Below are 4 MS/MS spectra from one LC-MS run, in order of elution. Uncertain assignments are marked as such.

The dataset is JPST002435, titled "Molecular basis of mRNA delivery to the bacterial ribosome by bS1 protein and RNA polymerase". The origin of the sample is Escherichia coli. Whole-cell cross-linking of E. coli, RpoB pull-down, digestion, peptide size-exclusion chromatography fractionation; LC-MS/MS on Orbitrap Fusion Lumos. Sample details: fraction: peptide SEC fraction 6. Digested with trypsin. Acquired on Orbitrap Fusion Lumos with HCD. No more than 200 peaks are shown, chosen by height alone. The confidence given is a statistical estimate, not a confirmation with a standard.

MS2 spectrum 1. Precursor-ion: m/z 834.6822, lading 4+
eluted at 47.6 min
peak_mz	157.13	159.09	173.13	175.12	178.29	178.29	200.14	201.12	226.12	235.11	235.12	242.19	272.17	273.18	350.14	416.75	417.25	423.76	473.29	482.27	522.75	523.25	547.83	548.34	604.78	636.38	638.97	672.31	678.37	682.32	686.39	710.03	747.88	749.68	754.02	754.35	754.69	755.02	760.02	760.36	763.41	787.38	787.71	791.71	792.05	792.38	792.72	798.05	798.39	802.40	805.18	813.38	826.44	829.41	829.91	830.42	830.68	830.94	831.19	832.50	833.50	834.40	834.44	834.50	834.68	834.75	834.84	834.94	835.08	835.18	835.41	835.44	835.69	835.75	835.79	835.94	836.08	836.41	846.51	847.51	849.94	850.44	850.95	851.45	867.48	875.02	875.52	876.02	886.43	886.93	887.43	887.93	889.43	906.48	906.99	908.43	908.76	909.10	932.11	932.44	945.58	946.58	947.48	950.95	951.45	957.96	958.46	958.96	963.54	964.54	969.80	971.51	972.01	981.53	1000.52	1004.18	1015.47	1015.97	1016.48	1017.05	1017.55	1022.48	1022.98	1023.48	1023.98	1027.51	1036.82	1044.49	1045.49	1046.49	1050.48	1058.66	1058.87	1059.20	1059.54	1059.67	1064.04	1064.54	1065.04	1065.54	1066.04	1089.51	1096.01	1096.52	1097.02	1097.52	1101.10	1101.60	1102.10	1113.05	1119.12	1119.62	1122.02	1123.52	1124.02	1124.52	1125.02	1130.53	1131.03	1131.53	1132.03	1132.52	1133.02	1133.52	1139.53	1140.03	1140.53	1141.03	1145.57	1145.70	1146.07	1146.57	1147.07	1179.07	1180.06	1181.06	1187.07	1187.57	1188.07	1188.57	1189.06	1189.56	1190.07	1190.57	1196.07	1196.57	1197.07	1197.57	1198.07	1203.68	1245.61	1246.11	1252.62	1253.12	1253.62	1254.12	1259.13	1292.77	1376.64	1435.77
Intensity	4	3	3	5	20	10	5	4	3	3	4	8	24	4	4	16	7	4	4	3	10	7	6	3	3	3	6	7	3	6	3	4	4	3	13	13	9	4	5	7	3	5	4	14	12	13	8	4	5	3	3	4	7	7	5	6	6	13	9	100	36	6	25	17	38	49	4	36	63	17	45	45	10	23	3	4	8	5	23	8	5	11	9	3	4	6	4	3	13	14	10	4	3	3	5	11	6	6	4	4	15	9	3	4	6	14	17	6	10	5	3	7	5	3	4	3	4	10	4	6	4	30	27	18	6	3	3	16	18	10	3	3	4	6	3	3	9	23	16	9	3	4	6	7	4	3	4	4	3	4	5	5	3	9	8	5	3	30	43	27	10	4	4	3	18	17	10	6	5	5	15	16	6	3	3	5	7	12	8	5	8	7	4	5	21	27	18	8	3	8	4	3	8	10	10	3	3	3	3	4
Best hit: VMVTSHLGRPTEGEYNE(+14.02)EFSLLPVVNYLK
Confidence: 0.25
Alternatives: VMVTSHLGRPTEGEYNEE(+14.02)FSLLPVVNYLK (confidence 0.15)
Too few site-determining ions to place the modification firmly.
Marked peaks for the leading candidate:
832.50	y7
1131.03	b20-H2O++ iso1
834.68	prec++++
833.50	y7 iso1
834.94	prec++++ iso1
1022.48	b18++
1130.53	b20-H2O++
1131.53	b20-H2O++ iso2
1196.57	b21++ iso1
1022.98	b18++ iso1
1196.07	b21++
1023.48	b18++ iso2
1197.07	b21++ iso2
1139.53	b20++
835.18	prec++++ iso2
958.46	b17++ iso1
834.50	y7 iso2
1140.03	b20++ iso1
416.75	y7++
945.58	y8
957.96	b17++
886.93	b16++ iso1
886.43	b16++
1187.57	b21-NH3++
1140.53	b20++ iso2
887.43	b16++ iso2
1253.12	b22++ iso1
1253.62	b22++ iso2
1132.03	b20-H2O++ iso3
946.58	y8 iso1
1188.07	b21-NH3++ iso1
1252.62	b22++
1189.06	b21-NH3++ iso3
242.19	y2-H2O
1197.57	b21++ iso3
760.36	b20+++ iso1
1187.07	b21-H2O++
1096.52	b19++ iso1
417.25	y7++ iso1
829.41	b15++
638.97	b17+++
1141.03	b20++ iso3
830.42	b15++ iso2
1023.98	b18++ iso3
958.96	b17++ iso2
1096.01	b19++
1188.57	b21-NH3++ iso2
1145.70	y10
829.91	b15++ iso1
760.02	b20+++
473.29	y8++
201.12	int(VT)
350.14	int(GEY)
1097.02	b19++ iso2
747.88	b14++
887.93	b16++ iso3
1058.66	y9
173.13	int(VT-CO)
636.38	y5
981.53	b9
235.11	int(FS)
1097.52	b19++ iso3
686.39	int(PVVNYL)
1254.12	b22++ iso3
1292.77	y11

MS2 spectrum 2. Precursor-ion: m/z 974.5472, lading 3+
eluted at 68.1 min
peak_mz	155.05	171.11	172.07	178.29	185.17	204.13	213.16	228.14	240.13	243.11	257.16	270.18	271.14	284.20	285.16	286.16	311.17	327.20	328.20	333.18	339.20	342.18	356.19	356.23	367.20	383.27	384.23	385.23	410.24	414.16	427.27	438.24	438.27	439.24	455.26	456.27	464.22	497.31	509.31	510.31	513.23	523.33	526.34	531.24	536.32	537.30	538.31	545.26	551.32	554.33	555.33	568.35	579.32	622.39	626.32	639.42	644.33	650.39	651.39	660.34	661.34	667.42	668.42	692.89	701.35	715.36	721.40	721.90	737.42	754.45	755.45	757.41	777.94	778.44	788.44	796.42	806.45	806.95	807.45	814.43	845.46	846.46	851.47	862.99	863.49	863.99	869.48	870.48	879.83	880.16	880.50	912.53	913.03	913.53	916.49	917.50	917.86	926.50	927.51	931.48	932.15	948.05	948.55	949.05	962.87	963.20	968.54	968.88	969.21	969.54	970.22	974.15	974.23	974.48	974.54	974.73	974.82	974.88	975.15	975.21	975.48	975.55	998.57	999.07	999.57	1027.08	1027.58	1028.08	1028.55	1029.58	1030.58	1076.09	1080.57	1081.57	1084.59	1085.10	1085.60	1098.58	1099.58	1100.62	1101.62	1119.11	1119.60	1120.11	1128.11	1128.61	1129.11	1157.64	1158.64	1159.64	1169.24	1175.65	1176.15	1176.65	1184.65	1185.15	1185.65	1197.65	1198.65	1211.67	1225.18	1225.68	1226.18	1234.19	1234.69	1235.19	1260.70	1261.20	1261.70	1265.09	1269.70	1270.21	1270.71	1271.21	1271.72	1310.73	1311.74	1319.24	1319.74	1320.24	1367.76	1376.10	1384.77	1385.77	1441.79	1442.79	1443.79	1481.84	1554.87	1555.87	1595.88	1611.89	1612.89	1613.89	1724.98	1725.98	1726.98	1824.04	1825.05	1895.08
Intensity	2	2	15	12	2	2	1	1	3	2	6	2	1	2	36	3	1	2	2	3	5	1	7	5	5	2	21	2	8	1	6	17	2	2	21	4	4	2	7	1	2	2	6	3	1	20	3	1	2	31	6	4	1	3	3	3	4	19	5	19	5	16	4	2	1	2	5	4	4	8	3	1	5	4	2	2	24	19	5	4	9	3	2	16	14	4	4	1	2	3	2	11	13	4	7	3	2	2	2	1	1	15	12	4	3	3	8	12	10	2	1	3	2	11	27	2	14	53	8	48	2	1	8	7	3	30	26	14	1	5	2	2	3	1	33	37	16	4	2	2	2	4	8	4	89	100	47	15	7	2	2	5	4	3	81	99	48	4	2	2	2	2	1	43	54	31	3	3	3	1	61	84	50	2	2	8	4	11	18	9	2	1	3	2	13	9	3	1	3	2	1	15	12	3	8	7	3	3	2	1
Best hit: GNLVAVISN(+0.98)GTAVLGLGNIGALAGKPVMEGK
Confidence: 0.99
Alternatives: n/a
Molecular formula: C128H221N35O40S; Mass error: +4.9 ppm; Share of listed intensity explained: 93%
Marked peaks:
1128.61	y24++ iso1
1185.15	y25++ iso1
1128.11	y24++
1270.21	y27++ iso1
1184.65	y25++
1269.70	y27++
1234.69	y26++ iso1
974.88	prec+++ iso1
1270.71	y27++ iso2
975.21	prec+++ iso2
1185.65	y25++ iso2
1129.11	y24++ iso2
1234.19	y26++
1085.10	y23++ iso1
285.16	b3
1084.59	y23++
1235.19	y26++ iso2
554.33	b6
1027.08	y22++
974.54	prec+++
1027.58	y22++ iso1
806.45	y17++
384.23	b4
455.26	b5
537.30	b6-NH3
650.39	b7-NH3
660.34	y6
806.95	y17++ iso1
1319.74	y28++ iso1
438.24	b5-NH3
667.42	b7
1085.60	y23++ iso2
862.99	y18++
1157.64	y12
1611.89	y17
172.07	b2
948.05	y20++
863.49	y18++ iso1
1028.08	y22++ iso2
1441.79	y15
913.03	y19++ iso1
968.88	prec-H2O+++ iso1
1612.89	y17 iso1
948.55	y20++ iso1
912.53	y19++
1319.24	y28++
969.21	prec-H2O+++ iso2
845.46	y8
1320.24	y28++ iso2
1442.79	y15 iso1
1310.73	b14
968.54	prec-H2O+++
1724.98	y18
1119.60	y24-NH3++
754.45	b8
998.57	y21++
916.49	y9
999.07	y21++ iso1
1725.98	y18 iso1
1158.64	y12 iso1
356.19	int(NIGA)
427.27	a5
555.33	b6 iso1
526.34	a6
257.16	a3
807.45	y17++ iso2
356.23	a4
661.34	y6 iso1
651.39	b7-NH3 iso1
721.40	y15++
367.20	b4-NH3
777.94	y16++
1029.58	y10
1175.65	y25-H2O++
913.53	y19++ iso2
1119.11	y24-H2O++
949.05	y20++ iso2
668.42	b7 iso1
869.48	b9
1176.15	y25-H2O++ iso1
863.99	y18++ iso2
1311.74	b14 iso1
456.27	int(KPVM)
778.44	y16++ iso1
1098.58	b12
1197.65	b13
464.22	y4
737.42	b8-NH3
721.90	y15++ iso1
1120.11	y24-NH3++ iso1
1176.65	y25-H2O++ iso2
1261.20	y27-H2O++ iso1
1613.89	y17 iso2
999.57	y21++ iso2
880.16	y28+++ iso1
846.46	y8 iso1
1726.98	y18 iso2
538.31	b6-NH3 iso1
1260.70	y27-H2O++
917.50	y9 iso1
1080.57	b12-H2O
286.16	b3 iso1
639.42	a7
1384.77	y14
1443.79	y15 iso2
1554.87	y16
1261.70	y27-H2O++ iso2
333.18	y3
755.45	b8 iso1
1824.04	y19
284.20	int(LVA)
1225.68	y26-H2O++ iso1
1030.58	y10 iso1
1076.09	y23-NH3++
926.50	b10
155.05	b2-NH3
879.83	y28+++
1198.65	b13 iso1
439.24	b5-NH3 iso1
385.23	b4 iso1
1100.62	y11
171.11	int(VA)
204.13	y2
270.18	int(VAV)
1099.58	b12 iso1
1555.87	y16 iso1
1367.76	b15
1825.05	y19 iso1
788.44	y7
880.50	y28+++ iso2
969.54	prec-H2O+++ iso3
692.89	y14++
383.27	int(LVAV)
1225.18	y26-H2O++
1271.21	y27++ iso3
1385.77	y14 iso1
1101.62	y11 iso1
327.20	int(NLV)
851.47	b9-H2O
185.17	int(LV-CO)
1159.64	y12 iso2
1226.18	y26-H2O++ iso2
228.14	int(NL)
213.16	int(LV)
536.32	b6-H2O
975.55	prec+++ iso3
342.18	int(GLGN)
579.32	y12++
1081.57	b12-H2O iso1
1895.08	y20
870.48	b9 iso1

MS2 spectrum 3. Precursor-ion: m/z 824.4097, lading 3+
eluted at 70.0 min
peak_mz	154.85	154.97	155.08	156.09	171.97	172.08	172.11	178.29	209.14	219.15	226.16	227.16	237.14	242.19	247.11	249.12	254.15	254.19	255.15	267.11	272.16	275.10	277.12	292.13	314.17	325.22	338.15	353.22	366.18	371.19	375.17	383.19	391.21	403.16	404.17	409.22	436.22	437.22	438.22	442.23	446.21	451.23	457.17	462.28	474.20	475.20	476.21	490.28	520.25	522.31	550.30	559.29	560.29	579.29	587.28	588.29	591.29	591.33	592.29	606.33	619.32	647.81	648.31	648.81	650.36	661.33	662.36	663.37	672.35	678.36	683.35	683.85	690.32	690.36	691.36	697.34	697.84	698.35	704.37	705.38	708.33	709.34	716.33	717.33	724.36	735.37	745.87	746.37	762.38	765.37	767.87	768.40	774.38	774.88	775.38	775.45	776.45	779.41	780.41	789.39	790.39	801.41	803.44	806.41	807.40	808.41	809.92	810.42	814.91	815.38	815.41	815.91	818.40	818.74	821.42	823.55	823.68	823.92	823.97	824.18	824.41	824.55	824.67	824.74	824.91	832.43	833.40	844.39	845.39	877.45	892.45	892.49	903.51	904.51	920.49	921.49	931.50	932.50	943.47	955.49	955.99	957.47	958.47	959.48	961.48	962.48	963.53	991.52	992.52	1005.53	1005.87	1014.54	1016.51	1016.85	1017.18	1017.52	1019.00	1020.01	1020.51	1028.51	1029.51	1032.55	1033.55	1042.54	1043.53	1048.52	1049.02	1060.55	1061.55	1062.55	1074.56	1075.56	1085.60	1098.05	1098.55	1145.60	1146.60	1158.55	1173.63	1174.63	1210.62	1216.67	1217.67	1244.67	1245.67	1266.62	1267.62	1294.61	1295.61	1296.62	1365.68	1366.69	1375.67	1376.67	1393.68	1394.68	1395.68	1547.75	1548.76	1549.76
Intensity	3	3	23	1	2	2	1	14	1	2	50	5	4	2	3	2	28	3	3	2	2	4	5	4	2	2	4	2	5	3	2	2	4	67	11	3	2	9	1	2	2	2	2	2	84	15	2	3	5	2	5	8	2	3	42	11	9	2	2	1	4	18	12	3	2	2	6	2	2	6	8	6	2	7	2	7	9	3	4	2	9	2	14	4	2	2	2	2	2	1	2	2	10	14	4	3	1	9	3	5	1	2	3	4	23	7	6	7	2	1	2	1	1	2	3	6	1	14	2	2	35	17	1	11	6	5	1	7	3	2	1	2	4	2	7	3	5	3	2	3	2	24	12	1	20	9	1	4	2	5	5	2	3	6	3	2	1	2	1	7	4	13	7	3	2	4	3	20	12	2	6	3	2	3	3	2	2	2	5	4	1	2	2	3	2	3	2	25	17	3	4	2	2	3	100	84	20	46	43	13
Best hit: FEVGEGIEKVE(+14.02)TDFAAEVAAMSK
Confidence: 0.10
Alternatives: FEVGEGIE(+14.02)KVETDFAAEVAAMSK (confidence 0.10); FEVGE(+14.02)GIEKVETDFAAEVAAMSK (confidence 0.10)
Too few site-determining ions to place the modification firmly.
Marked peaks for the leading candidate:
824.41	prec+++
824.74	prec+++ iso1
277.12	b2
1048.52	y20++
775.38	y22+++
806.41	y8
1098.05	y21++
955.49	y18++
1098.55	y21++ iso1
1049.02	y20++ iso1
436.22	y4
877.45	y9
1020.01	y19++
724.36	b13++
955.99	y18++ iso1
249.12	a2
735.37	y7
818.74	prec-H2O+++ iso1
818.40	prec-H2O+++
606.33	y6
1020.51	y19++ iso1
833.40	b15++

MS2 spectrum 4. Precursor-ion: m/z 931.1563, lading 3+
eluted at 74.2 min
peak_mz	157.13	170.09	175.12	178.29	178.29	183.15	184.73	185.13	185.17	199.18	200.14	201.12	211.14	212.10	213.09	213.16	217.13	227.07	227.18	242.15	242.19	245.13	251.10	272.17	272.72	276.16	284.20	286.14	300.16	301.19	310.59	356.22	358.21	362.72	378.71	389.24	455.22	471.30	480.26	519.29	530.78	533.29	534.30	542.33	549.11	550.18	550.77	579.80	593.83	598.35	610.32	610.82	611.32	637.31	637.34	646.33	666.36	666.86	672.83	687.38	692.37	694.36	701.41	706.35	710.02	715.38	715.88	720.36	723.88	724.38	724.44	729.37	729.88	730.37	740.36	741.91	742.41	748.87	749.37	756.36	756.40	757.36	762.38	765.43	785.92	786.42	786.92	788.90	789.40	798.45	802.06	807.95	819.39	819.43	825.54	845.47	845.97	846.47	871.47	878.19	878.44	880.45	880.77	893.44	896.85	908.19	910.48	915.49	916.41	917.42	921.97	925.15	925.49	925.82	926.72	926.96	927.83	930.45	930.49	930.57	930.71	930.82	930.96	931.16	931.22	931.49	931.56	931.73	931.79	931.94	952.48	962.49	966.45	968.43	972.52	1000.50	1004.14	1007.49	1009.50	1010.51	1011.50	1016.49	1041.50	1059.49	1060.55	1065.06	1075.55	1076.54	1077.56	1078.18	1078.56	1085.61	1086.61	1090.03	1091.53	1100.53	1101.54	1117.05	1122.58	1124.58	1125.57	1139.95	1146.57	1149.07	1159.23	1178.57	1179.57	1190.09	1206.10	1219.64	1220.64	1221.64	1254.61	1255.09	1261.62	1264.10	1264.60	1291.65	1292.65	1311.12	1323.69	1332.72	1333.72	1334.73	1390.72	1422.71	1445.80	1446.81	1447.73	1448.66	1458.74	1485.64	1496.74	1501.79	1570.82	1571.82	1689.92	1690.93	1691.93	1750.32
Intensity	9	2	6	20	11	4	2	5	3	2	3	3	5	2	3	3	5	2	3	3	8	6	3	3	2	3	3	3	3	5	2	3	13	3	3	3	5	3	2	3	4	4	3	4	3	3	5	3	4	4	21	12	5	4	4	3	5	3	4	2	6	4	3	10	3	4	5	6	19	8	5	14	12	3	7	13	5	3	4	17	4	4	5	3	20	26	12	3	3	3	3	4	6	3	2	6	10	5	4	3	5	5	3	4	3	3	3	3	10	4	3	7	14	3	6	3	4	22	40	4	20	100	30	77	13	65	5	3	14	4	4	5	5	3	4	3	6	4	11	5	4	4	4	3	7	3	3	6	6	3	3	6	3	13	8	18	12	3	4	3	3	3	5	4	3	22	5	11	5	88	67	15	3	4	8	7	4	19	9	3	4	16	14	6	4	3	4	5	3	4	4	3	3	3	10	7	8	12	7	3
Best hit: KAMLQDIATLTGGTVISEE(+14.02)IGMELEK
Confidence: 0.30
Alternatives: n/a
Marked peaks:
931.16	prec+++
931.49	prec+++ iso1
1178.57	y10
1291.65	y11
925.49	prec-NH3+++
741.91	b15-H2O++
706.35	y6
1292.65	y11 iso1
1091.53	y9
925.15	prec-H2O+++
1085.61	b10
692.37	b14-H2O++
1179.57	y10 iso1
742.41	b15-H2O++ iso1
962.49	y8
593.83	b11++
1390.72	y12
972.52	b9
871.47	b8
1086.61	b10 iso1
915.49	b18++
819.43	y7
925.82	prec-NH3+++ iso1
798.45	b16-H2O++
389.24	y3
646.33	y11++
910.48	y17++
276.16	y2
200.14	b2